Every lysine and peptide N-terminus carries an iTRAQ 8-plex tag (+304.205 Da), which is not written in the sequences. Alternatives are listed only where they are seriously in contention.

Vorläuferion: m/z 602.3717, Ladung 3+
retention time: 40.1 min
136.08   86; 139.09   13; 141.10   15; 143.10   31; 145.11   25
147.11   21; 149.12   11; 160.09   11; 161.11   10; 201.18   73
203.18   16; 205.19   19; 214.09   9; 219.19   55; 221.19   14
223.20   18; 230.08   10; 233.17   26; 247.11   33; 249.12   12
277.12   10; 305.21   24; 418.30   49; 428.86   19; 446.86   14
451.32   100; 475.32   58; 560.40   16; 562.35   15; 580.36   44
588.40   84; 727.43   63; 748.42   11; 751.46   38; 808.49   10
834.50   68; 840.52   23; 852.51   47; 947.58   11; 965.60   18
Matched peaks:
451.32 → y1 +K
580.36 → y2 +E
727.43 → y3 +F
840.52 → y4 +L
418.30 → b1 +L
475.32 → b2 +G
588.40 → b3 +I
751.46 → b4 +Y
852.51 → b5 +T
965.60 → b6 +I
562.35 → y2-H2O
834.50 → b5-H2O
947.58 → b6-H2O
560.40 → a3
249.12 → internal-FE-CO
277.12 → internal-FE
136.08 → imm(Y)
305.21 → tag ion
First choice: LGIYTILFEK [99%]
Theoretical neutral mass: 1804.0960 Da; Intensity explained: 62%; Bonds covered: 9 of 9; Taxon: Acanthochromis polyacanthus

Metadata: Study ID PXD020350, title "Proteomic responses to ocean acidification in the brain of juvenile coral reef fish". Derived from Acanthochromis polyacanthus. Sample conditions: material: whole brain; time: juvenile, 5 weeks old; extract: protein, tryptic peptides, SCX fractionated; mixed channels: control and elevated CO2 (short-term, long-term, inter-generational) for sensitive and tolerant parental phenotypes. Digestion enzyme: trypsin. The measurements were made on Q Exactive HF.